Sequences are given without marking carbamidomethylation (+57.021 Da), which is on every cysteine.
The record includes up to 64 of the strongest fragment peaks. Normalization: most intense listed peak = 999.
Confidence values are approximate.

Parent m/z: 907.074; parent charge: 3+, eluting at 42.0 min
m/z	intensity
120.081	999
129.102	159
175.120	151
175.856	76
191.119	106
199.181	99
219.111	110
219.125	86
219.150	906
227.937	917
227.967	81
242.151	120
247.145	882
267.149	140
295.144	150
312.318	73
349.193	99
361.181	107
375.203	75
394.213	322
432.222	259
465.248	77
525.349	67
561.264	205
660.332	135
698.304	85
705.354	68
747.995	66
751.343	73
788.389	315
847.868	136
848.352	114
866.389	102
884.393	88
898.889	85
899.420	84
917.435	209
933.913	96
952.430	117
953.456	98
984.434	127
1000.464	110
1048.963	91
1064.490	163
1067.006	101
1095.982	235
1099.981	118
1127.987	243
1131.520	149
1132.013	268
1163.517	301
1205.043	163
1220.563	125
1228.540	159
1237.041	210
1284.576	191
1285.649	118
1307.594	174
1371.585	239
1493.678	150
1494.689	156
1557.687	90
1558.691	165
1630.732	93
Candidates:
1. VFFAGTETATHWSGYM(+15.99)EGAVEAGER	0.99
PTMs: oxidation on M16; Elemental formula: C120H171N31O40S; Measured neutral mass: 2718.200 Da
Peaks accounted for: 175.120: y1; 361.181: y3; 432.222: y4; 561.264: y5; 660.332: y6; 788.389: y8; 917.435: y9; 1371.585: y13; 1557.687: y14; 847.868: y15^2+; 933.913: y17^2+; 984.434: y18^2+; 1048.963: y19^2+; 1127.987: y21^2+; 1163.517: y22^2+; 1237.041: y23^2+; 247.145: b2; 394.213: b3; 465.248: b4; 899.420: y9-H2O; 1220.563: y12-CH4SO; 1307.594: y13-CH4SO; 1493.678: y14-CH4SO; 1630.732: y15-CH4SO; 952.430: y18-CH4SO^2+; 1205.043: y23-CH4SO^2+; 1228.540: y23-NH3^2+; 219.150: a2; 191.119: int(FA-CO); 219.111: int(FA); 267.149: int(FF-CO); 295.144: int(FF); 120.081: F immonium; 1494.689: y14-CH4SO iso1; 1558.691: y14 iso1

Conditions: Organisms in this study: Mus musculus and Heterocephalus glaber. Recorded for this sample: extract: in-gel tryptic digest. Peptides were produced with trypsin as the protease. The mass spectrometer used was Orbitrap Exploris 480, with HCD as the fragmentation method.